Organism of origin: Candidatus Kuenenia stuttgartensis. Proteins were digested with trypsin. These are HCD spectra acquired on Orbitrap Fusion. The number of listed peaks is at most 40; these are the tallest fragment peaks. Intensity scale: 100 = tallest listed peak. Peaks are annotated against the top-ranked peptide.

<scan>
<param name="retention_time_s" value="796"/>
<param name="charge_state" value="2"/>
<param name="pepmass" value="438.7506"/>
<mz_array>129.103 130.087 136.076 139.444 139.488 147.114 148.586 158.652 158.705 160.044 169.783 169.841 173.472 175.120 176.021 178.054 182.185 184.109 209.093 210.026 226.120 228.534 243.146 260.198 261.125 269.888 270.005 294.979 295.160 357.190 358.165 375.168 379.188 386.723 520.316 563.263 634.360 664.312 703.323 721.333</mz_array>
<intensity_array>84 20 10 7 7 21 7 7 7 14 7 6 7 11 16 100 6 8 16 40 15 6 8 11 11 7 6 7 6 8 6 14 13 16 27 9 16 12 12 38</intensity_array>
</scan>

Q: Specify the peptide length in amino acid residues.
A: Its length is 7 residues.

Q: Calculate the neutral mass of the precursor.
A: 875.487 Da [(m/z − 1.00728) × 2].

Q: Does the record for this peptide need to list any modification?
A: None to report.

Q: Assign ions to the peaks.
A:
y(1) 147.114
y(2) 260.198
y(4) 520.316
y(5) 634.360
b(2) 243.146
b(3) 357.190
y(1)-H2O 129.103
y(1)-NH3 130.087
b(2)-NH3 226.120
int(NPY) 375.168
Imm-Y 136.076

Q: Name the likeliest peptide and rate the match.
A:
- NKNPYIK, high

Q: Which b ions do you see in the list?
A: b2 and b3.

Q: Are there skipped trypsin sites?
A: 1 skipped, after K2.